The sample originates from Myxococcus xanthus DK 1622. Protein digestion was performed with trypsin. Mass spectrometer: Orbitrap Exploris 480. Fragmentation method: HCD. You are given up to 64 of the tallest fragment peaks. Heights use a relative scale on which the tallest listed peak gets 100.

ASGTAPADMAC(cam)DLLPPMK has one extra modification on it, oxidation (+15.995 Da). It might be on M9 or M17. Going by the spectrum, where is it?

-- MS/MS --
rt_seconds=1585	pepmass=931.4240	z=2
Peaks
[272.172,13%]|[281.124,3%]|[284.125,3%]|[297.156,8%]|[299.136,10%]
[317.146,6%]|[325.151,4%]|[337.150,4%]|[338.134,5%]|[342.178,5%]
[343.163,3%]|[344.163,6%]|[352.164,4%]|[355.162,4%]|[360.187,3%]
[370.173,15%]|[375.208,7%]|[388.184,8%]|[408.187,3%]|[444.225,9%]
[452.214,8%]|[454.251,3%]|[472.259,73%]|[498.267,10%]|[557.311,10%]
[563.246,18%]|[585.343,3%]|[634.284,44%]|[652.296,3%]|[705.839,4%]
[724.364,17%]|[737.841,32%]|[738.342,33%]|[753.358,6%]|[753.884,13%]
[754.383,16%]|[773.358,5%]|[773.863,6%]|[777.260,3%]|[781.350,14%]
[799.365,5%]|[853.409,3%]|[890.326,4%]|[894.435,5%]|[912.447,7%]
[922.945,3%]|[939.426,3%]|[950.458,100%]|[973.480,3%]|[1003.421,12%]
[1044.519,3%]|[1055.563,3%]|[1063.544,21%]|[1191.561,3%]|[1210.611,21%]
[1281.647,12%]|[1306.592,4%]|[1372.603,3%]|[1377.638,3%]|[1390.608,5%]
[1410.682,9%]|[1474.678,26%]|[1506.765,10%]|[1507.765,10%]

With the modification on M9 there is a fit to y3 at 375.208, y4 at 472.259 and b14 at 1390.608; with it on M17 there is not. The modification is assigned to M9: ASGTAPADM(ox)AC(cam)DLLPPMK.

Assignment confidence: 99%
Peak assignments: 284.125 int(PAD), 299.136 b4-H2O, 317.146 b4, 355.162 int(APAD), 360.187 a5, 370.173 b5-H2O, 375.208 y3, 388.184 b5, 454.251 y4-H2O, 472.259 y4, 585.343 y5, 705.839 y13-CH4SO++, 737.841 y13++, 738.342 y13++ isotope, 773.358 y14++, 773.863 y14++ isotope, 973.480 y8, 1044.519 y9, 1191.561 y10, 1306.592 y11, 1372.603 b14-H2O, 1377.638 y12, 1390.608 b14, 1410.682 y13-CH4SO, 1474.678 y13
Another precursor seems to contribute: EPEPQAFIPEPEPEPR/2 at m/z 931.45, with 272.172 y2, 498.267 y4, 652.296 b6, 724.364 y6, 799.365 b7, 853.409 y7, 912.447 b8, 950.458 y8, 1063.544 y9, 1210.611 y10, 1281.647 y11, 1506.765 y13